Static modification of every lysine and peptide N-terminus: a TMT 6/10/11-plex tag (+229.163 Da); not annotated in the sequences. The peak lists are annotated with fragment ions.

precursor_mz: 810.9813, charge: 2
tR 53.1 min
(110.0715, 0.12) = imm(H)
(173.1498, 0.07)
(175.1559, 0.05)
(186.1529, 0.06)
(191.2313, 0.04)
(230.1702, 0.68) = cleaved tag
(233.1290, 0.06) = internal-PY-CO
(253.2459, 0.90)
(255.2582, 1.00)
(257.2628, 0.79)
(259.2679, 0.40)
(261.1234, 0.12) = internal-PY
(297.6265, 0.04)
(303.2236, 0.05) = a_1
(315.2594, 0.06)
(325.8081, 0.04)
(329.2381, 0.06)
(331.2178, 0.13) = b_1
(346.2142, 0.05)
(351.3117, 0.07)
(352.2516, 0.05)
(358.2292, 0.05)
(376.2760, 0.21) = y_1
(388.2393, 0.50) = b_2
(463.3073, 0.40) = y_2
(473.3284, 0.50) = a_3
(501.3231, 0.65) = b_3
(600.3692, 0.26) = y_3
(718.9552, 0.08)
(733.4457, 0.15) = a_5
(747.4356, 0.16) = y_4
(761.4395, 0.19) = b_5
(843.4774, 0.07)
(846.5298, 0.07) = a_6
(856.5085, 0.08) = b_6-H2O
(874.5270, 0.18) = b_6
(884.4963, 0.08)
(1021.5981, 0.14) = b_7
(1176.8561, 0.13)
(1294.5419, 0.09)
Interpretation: TGLPYIFHSK (confidence 99%)
Molecular formula: C72[13C]8H123N15[15N]2O18
Calculated mass: 1619.9441 Da
Mass error: +2.4 ppm
Share of listed intensity explained: 53%
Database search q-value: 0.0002
Taxon: Pisum sativum
Stretches of unproven order: P4-Y5

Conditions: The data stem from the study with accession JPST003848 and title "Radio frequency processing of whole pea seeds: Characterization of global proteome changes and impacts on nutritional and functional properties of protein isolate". The sample was sourced from Lathyrus oleraceus subsp. oleraceus. Experimental condition: material: seed protein isolate. For digestion, trypsin was used. Which instrument? Q Exactive.